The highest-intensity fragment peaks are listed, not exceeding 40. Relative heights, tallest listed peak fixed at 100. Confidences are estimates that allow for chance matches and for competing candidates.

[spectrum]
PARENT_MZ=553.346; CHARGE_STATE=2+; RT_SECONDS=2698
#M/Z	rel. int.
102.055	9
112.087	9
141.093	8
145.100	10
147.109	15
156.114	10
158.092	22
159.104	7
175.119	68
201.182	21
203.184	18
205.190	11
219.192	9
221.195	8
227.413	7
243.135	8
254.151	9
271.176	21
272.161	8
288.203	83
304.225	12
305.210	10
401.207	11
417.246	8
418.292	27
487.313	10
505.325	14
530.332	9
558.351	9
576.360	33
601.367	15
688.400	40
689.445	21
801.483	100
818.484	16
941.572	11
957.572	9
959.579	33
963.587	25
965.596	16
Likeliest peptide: [+304.2054]-LSALELR
P(correct): 0.50
Runners-up: [+304.2054]-LSAIEIR 0.50
Ion assignments for the leading candidate: imm E = 102.055, imm R-NH3 = 112.087, y(1)-NH3 = 158.092, y(1) = 175.119, LE internal = 243.135, SAL-H2O internal = 254.151, y(2)-NH3 = 271.176, SAL internal = 272.161, y(2) = 288.203, whole tag = 305.210, SALE internal = 401.207, y(3) = 417.246, b(1) = 418.292, b(2)-H2O = 487.313, b(2) = 505.325, y(4) = 530.332, b(3)-H2O = 558.351, b(3) = 576.360, y(5) = 601.367, y(6) = 688.400, b(4) = 689.445, b(5) = 818.484

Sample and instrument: Derived from Capra hircus. The sample: strain: Anhui white goat; material: ovary; itraq mix: prepubertal and pubertal ovaries. Digestion enzyme: trypsin. Run on Q Exactive HF.